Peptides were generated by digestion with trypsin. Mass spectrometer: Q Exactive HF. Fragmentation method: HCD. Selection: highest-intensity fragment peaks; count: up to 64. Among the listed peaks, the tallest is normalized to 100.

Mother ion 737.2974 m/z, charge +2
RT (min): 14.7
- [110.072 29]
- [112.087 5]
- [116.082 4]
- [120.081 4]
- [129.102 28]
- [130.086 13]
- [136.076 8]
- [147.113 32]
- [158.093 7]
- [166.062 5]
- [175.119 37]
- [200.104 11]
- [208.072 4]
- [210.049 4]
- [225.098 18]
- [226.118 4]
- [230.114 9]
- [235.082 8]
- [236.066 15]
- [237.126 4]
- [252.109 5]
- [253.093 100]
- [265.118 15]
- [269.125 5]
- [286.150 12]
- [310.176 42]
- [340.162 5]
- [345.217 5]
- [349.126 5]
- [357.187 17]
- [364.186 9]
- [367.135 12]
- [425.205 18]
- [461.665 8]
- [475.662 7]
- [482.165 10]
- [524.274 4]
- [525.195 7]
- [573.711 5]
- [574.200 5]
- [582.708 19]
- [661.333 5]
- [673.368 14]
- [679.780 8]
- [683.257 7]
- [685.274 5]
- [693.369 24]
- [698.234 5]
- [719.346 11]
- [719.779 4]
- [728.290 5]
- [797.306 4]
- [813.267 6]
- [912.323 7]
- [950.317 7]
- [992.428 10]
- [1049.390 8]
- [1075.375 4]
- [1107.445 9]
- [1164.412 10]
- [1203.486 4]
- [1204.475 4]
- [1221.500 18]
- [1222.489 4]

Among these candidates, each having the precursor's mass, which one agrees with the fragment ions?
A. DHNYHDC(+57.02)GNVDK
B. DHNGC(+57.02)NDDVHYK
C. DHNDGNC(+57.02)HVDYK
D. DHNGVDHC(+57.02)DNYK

C, which is DHNDGNC(+57.02)HVDYK. Matches (b and y ions) = 6 for A, 12 for B, 19 for C and 9 for D.

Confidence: almost certain
Peak annotations: 253.093 [b2]; 310.176 [y2]; 147.113 [y1]; 110.072 [Imm-H]; 129.102 [y1-H2O]; 582.708 [b10++]; 1221.500 [y10]; 425.205 [y3]; 225.098 [a2]; 130.086 [y1-NH3]; 367.135 [b3]; 1164.412 [b10]; 992.428 [y8]; 482.165 [b4]; 1107.445 [y9]; 1049.390 [b9]; 235.082 [b2-H2O]; 136.076 [Imm-Y]; 679.780 [y11++]; 525.195 [b9++]; 475.662 [b8++]; 950.317 [b8]; 813.267 [b7]; 349.126 [b3-H2O]; 573.711 [b10-H2O++]; 252.109 [int(HN)]; 728.290 [precursor-H2O++]; 574.200 [b10-NH3++]; 661.333 [y5]; 1204.475 [y10-NH3]; 524.274 [y4]; 1203.486 [y10-H2O]